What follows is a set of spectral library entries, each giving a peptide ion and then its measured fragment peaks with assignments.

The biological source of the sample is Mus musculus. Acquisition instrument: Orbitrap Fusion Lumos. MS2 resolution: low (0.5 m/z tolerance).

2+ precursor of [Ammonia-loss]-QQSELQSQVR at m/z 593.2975
-----
(129.08 35)
(136.08 36)
(157.11 11) y1-H2O
(159.04 11)
(171.07 12)
(175.05 56) y1
(189.06 19)
(199.10 56)
(200.10 18)
(212.19 13)
(213.10 16)
(216.13 23)
(217.18 48)
(219.11 10)
(221.04 24)
(222.09 13)
(226.15 14)
(226.94 12)
(240.16 54) b2
(241.06 16)
(242.04 19)
(244.18 14)
(256.96 19)
(262.02 10)
(274.12 26) y2
(281.03 18)
(284.14 11)
(284.97 54)
(292.15 13)
(299.22 18)
(309.18 39) y5++
(310.10 18)
(327.04 61) b3
(328.10 16)
(330.08 11)
(338.16 12)
(340.02 11)
(355.04 60)
(356.00 14)
(369.20 13)
(383.44 11)
(388.37 11)
(400.83 12)
(402.20 19) y3
(420.98 15)
(438.03 23) b4-H2O
(439.03 19)
(456.16 16) b4
(478.20 15)
(489.18 93) y4
(490.03 23) y4 M+1
(505.26 16)
(524.11 11)
(539.17 11)
(541.43 14)
(599.19 22)
(600.21 32)
(617.26 100) y5
(618.11 27) y5 M+1
(713.28 11) y6-NH3
(730.37 76) y6
(731.28 28) y6 M+1
(859.28 10) y7
(946.36 15) y8
-----
Certainty: confident, 99%

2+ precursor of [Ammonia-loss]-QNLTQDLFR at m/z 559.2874
-----
(120.24 9)
(129.10 15)
(130.07 12)
(136.09 13)
(147.05 9)
(158.10 11) y1-NH3
(159.06 10)
(171.08 9)
(175.12 86) y1
(181.10 10)
(183.08 13)
(185.09 13)
(187.12 12)
(197.11 12)
(198.19 10)
(199.16 10)
(201.08 14)
(215.21 16)
(217.04 11)
(226.09 26) b2
(227.11 17)
(228.09 12)
(229.12 10)
(230.06 13)
(244.11 13)
(284.13 10)
(287.15 10)
(294.12 42)
(295.17 11)
(305.17 26) y2-NH3
(311.19 43) a3
(312.13 14)
(322.17 56) y2
(323.26 12)
(327.08 9)
(331.17 9)
(339.22 34) b3
(345.06 26)
(351.33 12)
(363.66 12)
(373.12 9)
(377.18 15)
(394.12 13)
(395.21 18)
(405.19 24)
(413.19 11)
(422.22 25)
(423.12 27) b4-NH3
(424.18 11) b4-NH3 M+1
(435.20 100) y3
(436.18 18) y3 M+1
(440.17 35) b4
(441.10 11) b4 M+1
(533.27 15) y4-NH3
(542.04 11)
(550.21 91)
(551.17 35)
(660.26 10) y5-H2O
(661.26 33)
(662.25 12)
(678.28 84) y5
(679.24 22) y5 M+1
(779.30 82) y6
(780.25 30) y6 M+1
-----
Certainty: confident, 99%

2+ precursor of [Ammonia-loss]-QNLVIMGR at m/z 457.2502
-----
(129.03 28)
(130.03 31)
(136.05 39)
(147.02 18)
(158.07 31)
(167.06 17)
(169.08 50)
(171.06 26)
(173.05 19)
(175.08 89) y1
(183.08 52)
(184.09 20)
(185.05 48)
(197.06 18)
(199.14 19)
(200.10 24)
(201.11 25)
(212.08 18)
(215.11 30)
(217.03 32)
(219.16 22)
(225.01 39)
(226.11 38)
(227.10 22)
(229.21 27)
(232.15 31) y2
(239.05 20)
(243.11 49)
(244.10 22)
(245.09 49)
(246.09 22)
(258.17 19)
(261.03 23)
(263.10 33)
(270.22 21)
(283.14 20)
(284.17 23)
(293.99 30)
(299.23 23)
(300.17 17)
(311.03 50) a3
(327.04 18)
(330.92 18)
(339.12 41) b3
(340.08 21)
(341.00 22)
(343.11 19)
(344.04 22)
(346.07 24)
(354.04 18)
(359.98 25)
(361.19 17)
(363.12 60) y3
(364.19 18) y3 M+1
(376.23 25)
(401.08 18)
(404.13 23)
(421.17 18) b4-NH3
(422.40 26)
(439.17 24)
(440.21 27)
(476.15 100) y4
(477.23 27) y4 M+1
(575.19 26) y5
-----
Certainty: confident, 99%

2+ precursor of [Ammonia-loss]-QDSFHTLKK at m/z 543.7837
-----
(120.20 7)
(129.12 100) y1-H2O
(130.07 28)
(136.09 6)
(139.15 4)
(147.09 34) y1
(166.07 6)
(175.17 5)
(207.16 7)
(227.11 5) b2
(239.12 11)
(240.29 4)
(244.09 6)
(257.13 4) y2-H2O
(258.20 6) y2-NH3
(275.17 13) y2
(280.34 4)
(285.14 8)
(290.11 6)
(296.16 5) b3-H2O
(304.69 7)
(313.91 9) b3 or y5++
(316.08 5)
(340.50 4)
(385.05 5)
(388.20 8) y3
(420.06 4)
(431.33 9)
(446.46 5)
(452.17 4)
(455.18 5)
(462.33 7)
(471.02 7)
(476.17 4)
(480.15 5)
(486.07 6)
(488.18 11) y8++
(489.18 11)
(490.07 5)
(513.08 4)
(526.23 5)
(534.89 11) prec-H2O++
(570.12 19)
(571.11 6)
(598.19 19) b5
(599.22 6) b5 M+1
(608.21 5)
(626.37 11) y5
(627.33 4) y5 M+1
(653.23 8)
(655.12 10)
(656.15 7)
(664.11 7)
(671.14 9)
(681.22 17) b6-H2O
(692.30 6)
(699.18 20) b6
(700.23 8) b6 M+1
(765.29 18)
(766.33 8)
(793.11 7)
(794.20 11) b7-H2O
(922.46 5) b8-H2O
(958.44 6) y8-NH3
-----
Certainty: confident, 99%